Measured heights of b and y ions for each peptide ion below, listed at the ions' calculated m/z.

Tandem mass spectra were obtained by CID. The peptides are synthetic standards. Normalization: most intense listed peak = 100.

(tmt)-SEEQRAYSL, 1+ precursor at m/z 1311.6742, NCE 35
1) 446.245	11.0 (b2)
2) 575.287	19.0 (b3)
3) 609.336	6.0 (y5)
4) 703.346	17.0 (b4)
5) 737.394	100.0 (y6)
6) 859.447	42.0 (b5)
7) 866.437	60.0 (y7)
8) 930.484	10.0 (b6)
9) 995.479	7.0 (y8)
10) 1093.548	17.0 (b7)
11) 1180.580	39.0 (b8)

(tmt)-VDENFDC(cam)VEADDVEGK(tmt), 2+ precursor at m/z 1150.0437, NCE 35
1) 329.239	2.0 (b1)
2) 376.276	3.0 (y1)
3) 433.297	30.0 (y2)
4) 444.266	28.0 (b2)
5) 562.340	13.0 (y3)
6) 573.308	12.0 (b3)
7) 661.408	49.0 (y4)
8) 687.351	13.0 (b4)
9) 776.435	47.0 (y5)
10) 806.872	8.0 (y12++)
11) 834.419	12.0 (b5)
12) 891.462	14.0 (y6)
13) 949.446	100.0 (b6)
14) 962.499	31.0 (y7)
15) 1091.542	22.0 (y8)
16) 1109.477	12.0 (b7)
17) 1190.610	10.0 (y9)
18) 1208.546	15.0 (b8)
19) 1337.588	25.0 (b9)
20) 1350.641	58.0 (y10)
21) 1408.625	9.0 (b10)
22) 1465.668	13.0 (y11)
23) 1523.652	35.0 (b11)
24) 1612.736	8.0 (y12)
25) 1638.679	33.0 (b12)
26) 1726.779	10.0 (y13)
27) 1737.748	6.0 (b13)
28) 1855.822	12.0 (y14)
29) 1866.790	13.0 (b14)
30) 1923.812	2.0 (b15)
31) 1970.849	7.0 (y15)

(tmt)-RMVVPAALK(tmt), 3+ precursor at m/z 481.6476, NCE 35
1) 193.639	3.0 (b1++)
2) 245.184	6.0 (y2++)
3) 259.160	5.0 (b2++)
4) 308.694	23.0 (b3++)
5) 358.228	29.0 (b4++)
6) 364.747	55.0 (y5++)
7) 376.276	75.0 (y1)
8) 386.271	3.0 (b1)
9) 406.754	36.0 (b5++)
10) 414.281	4.0 (y6++)
11) 442.273	100.0 (b6++)
12) 463.815	20.0 (y7++)
13) 477.791	5.0 (b7++)
14) 489.360	51.0 (y2)
15) 517.312	1.0 (b2)
16) 534.333	34.0 (b8++)
17) 560.397	62.0 (y3)
18) 616.380	9.0 (b3)
19) 631.434	26.0 (y4)
20) 715.449	39.0 (b4)
21) 728.487	42.0 (y5)
22) 827.555	2.0 (y6)
23) 883.539	6.0 (b6)
24) 926.624	1.0 (y7)
25) 954.576	6.0 (b7)
26) 1067.660	1.0 (b8)

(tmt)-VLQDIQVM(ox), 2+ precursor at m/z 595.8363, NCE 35
1) 265.122	41.0 (y2)
2) 329.239	1.0 (b1)
3) 393.180	23.0 (y3)
4) 442.323	6.0 (b2)
5) 506.264	4.0 (y4)
6) 570.381	4.0 (b3)
7) 621.291	2.0 (y5)
8) 685.408	8.0 (b4)
9) 749.350	2.0 (y6)
10) 798.492	53.0 (b5)
11) 862.434	2.0 (y7)
12) 926.551	100.0 (b6)
13) 1025.619	85.0 (b7)

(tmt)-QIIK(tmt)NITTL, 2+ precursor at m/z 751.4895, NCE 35
1) 358.229	20.0 (b1)
2) 471.313	28.0 (b2)
3) 528.352	59.0 (b5++)
4) 584.397	77.0 (b3)
5) 635.418	100.0 (b7++)
6) 685.942	71.0 (b8++)
7) 918.582	18.0 (y6)
8) 941.655	4.0 (b4)
9) 1031.666	21.0 (y7)
10) 1055.698	3.0 (b5)
11) 1144.750	18.0 (y8)
12) 1168.782	4.0 (b6)

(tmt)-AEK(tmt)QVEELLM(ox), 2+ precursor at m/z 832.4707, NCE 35
1) 279.137	1.0 (y2)
2) 430.250	2.1 (b2)
3) 507.821	4.2 (b5++)
4) 572.342	11.5 (b6++)
5) 636.864	47.9 (b7++)
6) 693.406	96.9 (b8++)
7) 749.948	100.0 (b9++)
8) 787.508	1.0 (b3)
9) 915.566	2.1 (b4)
10) 1014.635	3.1 (b5)
11) 1143.677	4.2 (b6)
12) 1234.691	2.1 (y8)
13) 1272.720	4.2 (b7)
14) 1385.804	5.2 (b8)
15) 1498.888	2.1 (b9)

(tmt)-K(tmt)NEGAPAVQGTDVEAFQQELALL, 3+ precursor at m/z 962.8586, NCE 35
1) 415.760	4.5 (b3++)
2) 444.271	4.5 (b4++)
3) 479.790	45.4 (b5++)
4) 563.835	22.7 (b7++)
5) 587.428	9.1 (b1)
6) 613.369	36.4 (b8++)
7) 677.398	45.4 (b9++)
8) 705.909	4.5 (b10++)
9) 756.433	27.3 (b11++)
10) 813.946	31.8 (b12++)
11) 814.467	50.0 (y7)
12) 830.514	4.5 (b3)
13) 863.480	68.2 (b13++)
14) 887.535	9.1 (b4)
15) 928.002	86.3 (b14++)
16) 1032.572	9.1 (y9)
17) 1037.054	72.8 (b16++)
18) 1101.084	68.2 (b17++)
19) 1161.615	9.1 (y10)
20) 1165.113	27.3 (b18++)
21) 1229.634	40.9 (b19++)
22) 1286.176	31.8 (b20++)
23) 1321.695	100.0 (b21++)

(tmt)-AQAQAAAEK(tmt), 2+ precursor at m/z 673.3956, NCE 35
1) 301.207	44.0 (b1)
2) 359.718	7.0 (y5++)
3) 376.276	90.0 (y1)
4) 423.748	1.0 (y6++)
5) 429.266	92.0 (b2)
6) 459.266	4.0 (y7++)
7) 500.303	46.0 (b3)
8) 505.318	41.0 (y2)
9) 523.296	12.0 (y8++)
10) 576.355	76.0 (y3)
11) 628.362	97.0 (b4)
12) 647.393	73.0 (y4)
13) 699.399	60.0 (b5)
14) 718.430	100.0 (y5)
15) 770.436	59.0 (b6)
16) 841.473	43.0 (b7)
17) 846.488	49.0 (y6)
18) 917.525	64.0 (y7)
19) 970.516	59.0 (b8)
20) 1045.584	67.0 (y8)

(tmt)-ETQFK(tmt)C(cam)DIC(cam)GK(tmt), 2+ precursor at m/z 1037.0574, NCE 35
1) 359.213	4.0 (b1)
2) 376.276	50.0 (y1)
3) 433.297	7.0 (y2)
4) 588.319	9.0 (b3)
5) 593.328	11.0 (y3)
6) 669.867	2.0 (y7++)
7) 684.355	14.0 (b7++)
8) 706.412	54.0 (y4)
9) 735.387	4.0 (b4)
10) 743.402	5.0 (y8++)
11) 807.431	6.0 (y9++)
12) 820.912	10.0 (b9++)
13) 821.439	2.0 (y5)
14) 849.423	5.0 (b10++)
15) 857.955	38.0 (y10++)
16) 981.469	100.0 (y6)
17) 1092.645	29.0 (b5)
18) 1338.727	8.0 (y7)
19) 1367.703	62.0 (b7)
20) 1480.787	11.0 (b8)
21) 1485.796	7.0 (y8)
22) 1613.854	4.0 (y9)
23) 1640.818	2.0 (b9)
24) 1697.839	11.0 (b10)
25) 1714.902	11.0 (y10)